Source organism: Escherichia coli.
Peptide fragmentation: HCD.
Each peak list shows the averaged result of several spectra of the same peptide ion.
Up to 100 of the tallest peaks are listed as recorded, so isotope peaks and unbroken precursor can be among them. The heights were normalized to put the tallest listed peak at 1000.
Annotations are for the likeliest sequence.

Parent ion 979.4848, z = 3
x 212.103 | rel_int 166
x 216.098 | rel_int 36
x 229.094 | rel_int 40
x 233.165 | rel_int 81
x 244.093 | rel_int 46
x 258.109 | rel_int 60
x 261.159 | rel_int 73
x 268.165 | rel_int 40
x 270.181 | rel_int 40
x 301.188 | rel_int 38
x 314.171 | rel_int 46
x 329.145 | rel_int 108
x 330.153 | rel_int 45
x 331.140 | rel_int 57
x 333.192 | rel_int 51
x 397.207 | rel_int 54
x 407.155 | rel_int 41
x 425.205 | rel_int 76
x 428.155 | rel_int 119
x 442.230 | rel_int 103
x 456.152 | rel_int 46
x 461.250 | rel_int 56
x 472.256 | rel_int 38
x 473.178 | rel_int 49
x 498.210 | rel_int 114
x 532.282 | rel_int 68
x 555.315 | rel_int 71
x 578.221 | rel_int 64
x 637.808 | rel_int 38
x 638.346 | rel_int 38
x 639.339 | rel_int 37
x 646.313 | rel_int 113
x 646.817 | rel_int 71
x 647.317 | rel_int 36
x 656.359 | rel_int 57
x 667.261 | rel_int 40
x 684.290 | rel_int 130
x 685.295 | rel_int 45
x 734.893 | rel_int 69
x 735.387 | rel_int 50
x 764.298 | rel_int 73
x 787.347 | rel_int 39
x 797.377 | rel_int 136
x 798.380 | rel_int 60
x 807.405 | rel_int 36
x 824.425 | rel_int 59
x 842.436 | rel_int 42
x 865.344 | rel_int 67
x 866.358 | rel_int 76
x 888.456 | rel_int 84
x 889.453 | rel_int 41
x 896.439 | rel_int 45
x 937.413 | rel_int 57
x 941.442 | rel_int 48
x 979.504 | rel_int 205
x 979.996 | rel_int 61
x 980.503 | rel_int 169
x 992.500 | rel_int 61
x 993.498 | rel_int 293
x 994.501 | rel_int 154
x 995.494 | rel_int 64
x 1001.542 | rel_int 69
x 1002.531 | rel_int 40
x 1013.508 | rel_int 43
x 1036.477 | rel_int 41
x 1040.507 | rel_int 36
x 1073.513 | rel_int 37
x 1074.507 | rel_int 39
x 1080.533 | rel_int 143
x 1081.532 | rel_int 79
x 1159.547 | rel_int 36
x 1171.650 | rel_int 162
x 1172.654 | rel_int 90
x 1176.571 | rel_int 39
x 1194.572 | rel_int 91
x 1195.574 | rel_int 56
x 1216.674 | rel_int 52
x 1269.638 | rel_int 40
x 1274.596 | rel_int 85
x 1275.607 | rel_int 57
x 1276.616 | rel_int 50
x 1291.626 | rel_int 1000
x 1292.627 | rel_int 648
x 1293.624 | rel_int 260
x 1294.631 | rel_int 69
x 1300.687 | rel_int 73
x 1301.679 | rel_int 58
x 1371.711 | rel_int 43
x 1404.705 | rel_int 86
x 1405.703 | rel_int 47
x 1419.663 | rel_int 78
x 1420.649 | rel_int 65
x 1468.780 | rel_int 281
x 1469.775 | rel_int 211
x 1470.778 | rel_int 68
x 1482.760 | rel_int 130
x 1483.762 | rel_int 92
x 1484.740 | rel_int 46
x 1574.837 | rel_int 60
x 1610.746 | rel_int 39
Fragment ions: y3 498.210, y4 684.290, y5 797.377, y6 896.439, y7 993.498, y8 1080.533, y9 1194.572, y10 1291.626, y10^2 646.313, y11 1404.705, b2 258.109, b3 329.145, b4 442.230, b5 555.315, b6 656.359, b7 842.436, b9 1013.508, b10 1176.571, b12 1419.663, y4-NH3 667.261, y10-NH3 1274.596, y10-NH3^2 637.808, b4-NH3 425.205, b6-H2O 638.346, b6-NH3 639.339, b7-H2O 824.425, b10-NH3 1159.547, PN internal 212.103, QD-CO internal 216.098, QD internal 244.093, EAI internal 314.171, YQD internal 407.155, b3+i 330.153, y10^2+i 646.817, y10^2+2i 647.317, y4+i 685.295, y5+i 798.380, y7+i 994.501, y7+2i 995.494, y8+i 1081.532, y9+i 1195.574, y10-NH3+i 1275.607, y10-NH3+2i 1276.616, y10+i 1292.627, y10+2i 1293.624, y10+3i 1294.631, y11+i 1405.703, b12+i 1420.649
Possible sequences:
1. QEAILTWGNYQDLLPNSPVLWC[+57.0215]YR (99%)
Mods: carbamidomethylation on C22 | Molecular formula: C135H198N34O38S | Theoretical neutral mass: 2935.4327 Da | Share of listed intensity explained: 59% | Cleavages seen: 18 of 23 | From protein: Trehalose-6-phosphate hydrolase (treC, P28904) | Residues: 468-491 | Protein's organism: Escherichia coli